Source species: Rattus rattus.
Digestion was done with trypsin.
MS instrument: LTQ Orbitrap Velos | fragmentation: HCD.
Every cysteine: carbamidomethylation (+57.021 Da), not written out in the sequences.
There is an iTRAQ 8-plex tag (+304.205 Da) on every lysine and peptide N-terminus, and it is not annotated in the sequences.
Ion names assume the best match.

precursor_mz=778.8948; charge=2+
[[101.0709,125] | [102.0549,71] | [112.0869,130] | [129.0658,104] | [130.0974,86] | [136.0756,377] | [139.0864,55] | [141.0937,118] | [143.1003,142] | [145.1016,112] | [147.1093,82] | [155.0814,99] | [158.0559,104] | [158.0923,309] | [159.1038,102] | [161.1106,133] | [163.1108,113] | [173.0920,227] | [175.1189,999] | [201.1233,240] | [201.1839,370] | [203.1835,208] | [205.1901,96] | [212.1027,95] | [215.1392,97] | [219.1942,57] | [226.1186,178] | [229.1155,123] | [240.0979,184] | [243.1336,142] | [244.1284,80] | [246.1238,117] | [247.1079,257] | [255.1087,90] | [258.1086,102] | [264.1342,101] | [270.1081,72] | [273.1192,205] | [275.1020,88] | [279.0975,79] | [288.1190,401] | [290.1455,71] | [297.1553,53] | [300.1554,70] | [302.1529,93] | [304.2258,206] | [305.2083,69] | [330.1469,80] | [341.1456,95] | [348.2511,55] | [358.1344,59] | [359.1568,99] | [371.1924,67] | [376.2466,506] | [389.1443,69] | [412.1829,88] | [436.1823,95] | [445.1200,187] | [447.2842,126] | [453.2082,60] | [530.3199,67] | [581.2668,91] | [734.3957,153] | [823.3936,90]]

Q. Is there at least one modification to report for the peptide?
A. Negative.

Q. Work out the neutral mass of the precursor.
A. The value is 1555.775 Da, the product of (m/z − 1.00728) and 2.

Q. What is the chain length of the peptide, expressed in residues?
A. It has 11 residues.

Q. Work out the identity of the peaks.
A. y1 (175.1189); y2 (290.1455); y3 (453.2082); y4 (581.2668); y6 (823.3936); b1 (376.2466); b2 (447.2842); b5 (734.3957); y1-NH3 (158.0923); y2-NH3 (273.1192); y3-NH3 (436.1823); b3-H2O (530.3199); a1 (348.2511); int(ATA-H2O) (226.1186); int(ATA) (244.1284); int(TAD-H2O) (270.1081); int(TAD) (288.1190); int(ADL) (300.1554); int(ATAD) (359.1568); int(LEQ) (371.1924); immonium Q (101.0709); immonium E (102.0549); immonium R-NH3 (112.0869); immonium Y (136.0756); tag ion (305.2083)

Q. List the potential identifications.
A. AATADLEQYDR (confidence 99%)

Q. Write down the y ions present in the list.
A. y1, y2, y3, y4 and y6.

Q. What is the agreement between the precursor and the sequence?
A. Taking 778.8965 as the calculated m/z, the error equals -2.2 ppm.

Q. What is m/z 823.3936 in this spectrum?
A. The ion observed at m/z 823.3936 is y6. It represents the last 6 residues (LEQYDR), charge 1+.